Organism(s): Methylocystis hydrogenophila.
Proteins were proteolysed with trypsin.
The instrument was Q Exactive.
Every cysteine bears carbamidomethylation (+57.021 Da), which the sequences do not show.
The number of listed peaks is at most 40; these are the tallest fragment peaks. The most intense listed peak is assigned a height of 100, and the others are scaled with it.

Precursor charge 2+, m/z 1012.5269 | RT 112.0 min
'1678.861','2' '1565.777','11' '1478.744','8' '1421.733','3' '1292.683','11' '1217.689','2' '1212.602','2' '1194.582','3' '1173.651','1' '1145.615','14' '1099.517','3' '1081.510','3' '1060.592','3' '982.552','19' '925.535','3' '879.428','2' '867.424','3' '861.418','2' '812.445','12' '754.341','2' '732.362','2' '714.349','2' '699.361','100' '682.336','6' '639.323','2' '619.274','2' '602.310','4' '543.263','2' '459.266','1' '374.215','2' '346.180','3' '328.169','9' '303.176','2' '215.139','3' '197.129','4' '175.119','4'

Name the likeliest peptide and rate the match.
1. LTMLSGEFYGLIPPMAQR	highly likely

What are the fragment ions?
y6 699.361 | y9 982.552 | y10 1145.615 | y7 812.445 | y14 1565.777 | y11 1292.683 | b3-H2O 328.169 | y13 1478.744 | y6-NH3 682.336 | y1 175.119 | y5 602.310 | b2-H2O 197.129 | b10 1099.517 | y8 925.535 | b2 215.139 | b3 346.180 | b10-H2O 1081.510 | b11-H2O 1194.582 | y12 1421.733 | y3 374.215 | b11 1212.602 | y15 1678.861 | y2 303.176 | b8 879.428 | b8-H2O 861.418 | b7-H2O 714.349 | b7 732.362 | b4 459.266

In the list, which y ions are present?
y1, y2, y3, y5, y6, y7, y8, y9, y10, y11, y12, y13, y14 and y15.

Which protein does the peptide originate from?
Multicopper oxidase CueO (EHO51_10665, A0A3G8M578, Methylocystis rosea), residues 313 to 330; number of other genes with the same peptide: 1.

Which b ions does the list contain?
b2, b3, b4, b7, b8, b10 and b11.